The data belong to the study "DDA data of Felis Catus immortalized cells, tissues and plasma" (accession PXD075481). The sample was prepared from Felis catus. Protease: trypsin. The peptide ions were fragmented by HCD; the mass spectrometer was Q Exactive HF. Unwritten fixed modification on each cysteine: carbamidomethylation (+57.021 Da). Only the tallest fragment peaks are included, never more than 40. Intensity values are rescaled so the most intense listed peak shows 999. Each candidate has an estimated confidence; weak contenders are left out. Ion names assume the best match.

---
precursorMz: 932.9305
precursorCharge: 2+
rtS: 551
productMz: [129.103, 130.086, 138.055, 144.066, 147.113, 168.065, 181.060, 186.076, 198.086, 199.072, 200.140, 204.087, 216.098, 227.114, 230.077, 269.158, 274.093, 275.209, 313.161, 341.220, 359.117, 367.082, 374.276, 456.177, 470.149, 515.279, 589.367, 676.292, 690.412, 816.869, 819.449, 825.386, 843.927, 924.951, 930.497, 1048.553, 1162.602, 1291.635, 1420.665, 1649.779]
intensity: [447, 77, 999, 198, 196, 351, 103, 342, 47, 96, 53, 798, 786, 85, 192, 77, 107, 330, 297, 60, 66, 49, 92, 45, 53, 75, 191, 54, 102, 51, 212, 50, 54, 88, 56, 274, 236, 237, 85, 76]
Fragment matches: 129.103 (y1-H2O+), 130.086 (y1-NH3+), 147.113 (y1+), 198.086 (b2-H2O+), 199.072 (b2-NH3+), 216.098 (b2+), 230.077 (internal ND), 275.209 (y2+), 359.117 (internal NDE), 374.276 (y3+), 589.367 (y5+), 690.412 (y6+), 816.869 (y14-NH3++), 819.449 (y7+), 825.386 (y14++), 930.497 (y8-NH3+), 1048.553 (y9+), 1162.602 (y10+), 1291.635 (y11+), 1420.665 (y12+), 1649.779 (y14+)
Putative peptide: SQNDEENTQETSQVKK
Est. probability: 99%
PTMs: none; Formula: C73H121N23O34; Monoisotopic mass: 1863.8446 Da; Intensity explained: 50%; Backbone bonds with an ion: 11 of 15; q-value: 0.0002; Measured neutral mass: 1863.846 Da; Order not fixed by the main ion series: S1-Q2, N3-D4, T8-Q9, S12-Q13